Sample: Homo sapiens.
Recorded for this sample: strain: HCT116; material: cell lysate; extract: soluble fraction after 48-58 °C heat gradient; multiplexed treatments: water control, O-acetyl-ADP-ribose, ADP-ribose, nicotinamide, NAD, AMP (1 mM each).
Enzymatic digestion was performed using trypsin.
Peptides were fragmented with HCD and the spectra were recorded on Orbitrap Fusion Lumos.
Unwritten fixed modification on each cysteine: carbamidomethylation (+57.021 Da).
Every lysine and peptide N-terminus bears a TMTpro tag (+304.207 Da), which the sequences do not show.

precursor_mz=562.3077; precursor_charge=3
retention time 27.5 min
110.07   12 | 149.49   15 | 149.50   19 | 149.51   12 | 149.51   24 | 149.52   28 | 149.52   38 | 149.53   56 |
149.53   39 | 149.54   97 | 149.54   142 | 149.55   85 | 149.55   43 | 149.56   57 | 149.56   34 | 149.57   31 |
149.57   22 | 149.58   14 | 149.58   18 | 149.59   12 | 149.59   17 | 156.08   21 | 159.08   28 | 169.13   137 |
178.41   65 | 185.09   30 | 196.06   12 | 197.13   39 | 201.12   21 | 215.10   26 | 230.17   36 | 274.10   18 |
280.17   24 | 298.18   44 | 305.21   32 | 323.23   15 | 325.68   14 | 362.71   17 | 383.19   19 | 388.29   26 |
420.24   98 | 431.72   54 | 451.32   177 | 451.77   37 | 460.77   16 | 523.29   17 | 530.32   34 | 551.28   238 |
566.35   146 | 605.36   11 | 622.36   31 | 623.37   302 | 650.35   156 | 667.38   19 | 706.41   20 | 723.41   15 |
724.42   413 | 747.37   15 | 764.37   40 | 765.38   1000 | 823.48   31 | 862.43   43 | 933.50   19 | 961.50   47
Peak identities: 765.38 b(4), 724.42 y(4), 623.37 y(3), 551.28 b(2), 451.32 y(1), 650.35 b(3), 566.35 y(2), 169.13 PV-CO internal, 420.24 b(1), 961.50 b(6), 298.18 PVT internal, 862.43 b(5), 197.13 PV internal, 451.77 y(6)-H2O²⁺, 305.21 tag ion, 622.36 a(3), 823.48 y(5), 159.08 TG internal, 215.10 VD internal, 280.17 PVT-H2O internal, 201.12 VT internal, 706.41 y(4)-H2O, 933.50 a(6), 274.10 TGD internal, 362.71 y(4)²⁺, 523.29 a(2), 460.77 y(6)²⁺, 747.37 b(4)-H2O, 605.36 y(3)-H2O
Ranking:
* DMVDPVTGDK | 0.99
Modifications: only the fixed ones | Chemical formula: C60[13C]14H123N13[15N]4O24S | Theoretical neutral mass: 1683.8999 Da | Share of listed intensity explained: 73% | Bonds covered: 9 of 9 | From protein: Nitric oxide synthase-interacting protein (NOSIP, Q9Y314) | Protein positions: 258-267 | Species: Homo sapiens